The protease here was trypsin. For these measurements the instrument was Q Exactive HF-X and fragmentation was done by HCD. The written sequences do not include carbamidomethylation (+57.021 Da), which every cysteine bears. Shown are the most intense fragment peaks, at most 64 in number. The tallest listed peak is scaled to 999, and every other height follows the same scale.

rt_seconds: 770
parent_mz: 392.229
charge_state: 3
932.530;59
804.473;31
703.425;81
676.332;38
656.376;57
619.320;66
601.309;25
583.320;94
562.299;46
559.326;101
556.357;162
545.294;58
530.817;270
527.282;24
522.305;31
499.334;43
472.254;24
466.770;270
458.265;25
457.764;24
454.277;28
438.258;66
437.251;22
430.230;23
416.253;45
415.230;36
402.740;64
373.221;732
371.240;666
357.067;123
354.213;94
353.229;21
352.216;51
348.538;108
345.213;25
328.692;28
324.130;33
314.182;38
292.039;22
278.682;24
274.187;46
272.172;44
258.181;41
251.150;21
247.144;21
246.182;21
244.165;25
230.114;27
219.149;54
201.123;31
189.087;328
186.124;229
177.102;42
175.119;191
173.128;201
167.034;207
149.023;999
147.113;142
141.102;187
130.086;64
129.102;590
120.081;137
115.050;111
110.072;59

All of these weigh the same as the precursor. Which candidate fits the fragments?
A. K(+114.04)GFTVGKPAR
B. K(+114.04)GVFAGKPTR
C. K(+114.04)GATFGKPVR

K(+114.04)GATFGKPVR, labeled C. Counting the matched b and y ions gives 4 for A, 5 for B and 16 for C.

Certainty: 99%
Peak labels: imm. F (120.081), y1 (175.119), b3-H2O(2+) (177.102), y3(2+) (186.124), int(GAT) (230.114), a2 (272.172), y2 (274.187), y5(2+) (278.682), y6(2+) (352.216), y3-H2O (353.229), y3-NH3 (354.213), y3 (371.240), y7(2+) (402.740), y8(2+) (438.258), y9-H2O(2+) (457.764), y9-H2O(2+) iso1 (458.265), y9(2+) (466.770), b4 (472.254), y4 (499.334), y5 (556.357), b5-H2O (601.309), b5 (619.320), y6 (703.425), y7 (804.473), y9 (932.530)